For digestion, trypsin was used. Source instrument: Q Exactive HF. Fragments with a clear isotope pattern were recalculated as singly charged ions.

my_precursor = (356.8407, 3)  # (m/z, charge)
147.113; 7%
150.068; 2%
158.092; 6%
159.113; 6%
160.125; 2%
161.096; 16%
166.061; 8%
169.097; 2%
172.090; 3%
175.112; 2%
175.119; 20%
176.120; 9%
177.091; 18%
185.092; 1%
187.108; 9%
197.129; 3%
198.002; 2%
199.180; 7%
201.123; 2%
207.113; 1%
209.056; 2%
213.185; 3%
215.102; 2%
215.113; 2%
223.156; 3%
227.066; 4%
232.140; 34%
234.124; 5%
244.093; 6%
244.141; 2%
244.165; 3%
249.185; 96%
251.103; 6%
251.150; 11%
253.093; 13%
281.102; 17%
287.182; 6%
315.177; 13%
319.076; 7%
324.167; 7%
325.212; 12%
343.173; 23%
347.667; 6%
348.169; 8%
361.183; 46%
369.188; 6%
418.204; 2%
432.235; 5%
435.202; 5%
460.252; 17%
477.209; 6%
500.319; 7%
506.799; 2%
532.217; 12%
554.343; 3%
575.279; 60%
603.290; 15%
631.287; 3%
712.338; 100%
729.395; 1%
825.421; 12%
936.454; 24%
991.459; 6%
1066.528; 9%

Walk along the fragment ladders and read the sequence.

Neutral mass 1067.500 Da (precursor m/z 356.8407, 3+).

y series read C-terminus first; origin at water plus a proton (19.018):
y1 175.119: +156.101 = R
y2 232.140: +57.021 = G
y3 361.183: +129.043 = E
y4 460.252: +99.069 = V
y5 575.279: +115.027 = D
y6 712.338: +137.059 = H
y7 825.421: +113.083 = L/I
Gap between the last y ion and the whole peptide (MH+): 243.09 = a gap that fits D + Q, or E + N, or G + W (order open)

From these steps alone: (243.09 Da)LHDVEGR. L = Leu or Ile.

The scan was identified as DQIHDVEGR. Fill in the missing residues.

DQ weighs 243.086, for the gap of 243.09.
Peptide mass: 1067.500 Da (calculated).

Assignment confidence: 99%
Assignments: {"158.092": "y1-NH3", "172.090": "y3-H2O^2+", "175.119": "y1", "187.108": "internal-DV-CO", "215.102": "internal-DV", "215.113": "y2-NH3", "223.156": "internal-IH-CO", "227.066": "b2-NH3", "232.140": "y2", "244.093": "b2", "251.150": "internal-IH", "253.093": "internal-HD", "343.173": "y3-H2O", "347.667": "y6-H2O^2+", "361.183": "y3", "460.252": "y4", "477.209": "b4-NH3", "575.279": "y5", "712.338": "y6", "825.421": "y7", "936.454": "y8-NH3"}